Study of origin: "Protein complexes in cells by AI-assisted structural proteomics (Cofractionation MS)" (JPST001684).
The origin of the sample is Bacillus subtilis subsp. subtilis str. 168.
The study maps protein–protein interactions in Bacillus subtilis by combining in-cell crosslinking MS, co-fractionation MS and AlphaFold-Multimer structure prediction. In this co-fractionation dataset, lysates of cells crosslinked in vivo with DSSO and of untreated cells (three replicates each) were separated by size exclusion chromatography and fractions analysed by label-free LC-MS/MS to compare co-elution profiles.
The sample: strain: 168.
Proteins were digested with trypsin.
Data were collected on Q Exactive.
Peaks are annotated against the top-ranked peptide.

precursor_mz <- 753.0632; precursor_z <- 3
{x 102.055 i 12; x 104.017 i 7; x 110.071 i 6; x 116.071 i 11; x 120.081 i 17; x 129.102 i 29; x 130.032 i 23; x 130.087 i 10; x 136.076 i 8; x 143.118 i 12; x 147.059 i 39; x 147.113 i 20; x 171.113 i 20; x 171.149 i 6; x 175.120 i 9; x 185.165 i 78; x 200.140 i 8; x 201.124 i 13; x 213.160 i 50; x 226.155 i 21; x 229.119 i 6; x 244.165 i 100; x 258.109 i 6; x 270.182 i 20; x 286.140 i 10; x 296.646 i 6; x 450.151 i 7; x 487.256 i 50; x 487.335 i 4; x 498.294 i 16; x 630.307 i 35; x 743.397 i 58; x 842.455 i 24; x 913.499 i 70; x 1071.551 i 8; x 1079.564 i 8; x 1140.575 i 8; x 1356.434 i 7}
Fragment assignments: 244.165 = y2, 185.165 = a2, 913.499 = y9, 743.397 = y7, 487.256 = y5, 213.160 = b2, 630.307 = y6, 129.102 = y1-H2O, 842.455 = y8, 226.155 = y2-H2O, 270.182 = b3, 147.113 = y1, 171.113 = internal-IG, 498.294 = b5, 201.124 = internal-ID-CO, 143.118 = internal-IG-CO, 102.055 = immonium E, 130.087 = y1-NH3, 286.140 = internal-GID, 1079.564 = y21(2+), 1071.551 = b11, 229.119 = internal-ID, 258.109 = internal-E[+14.0157]GG
ID: VIGIDLGTTNSC[+71.0371]VAVLE[+14.0157]GGEPK (0.40)
Precursor neutral mass: 2256.168 Da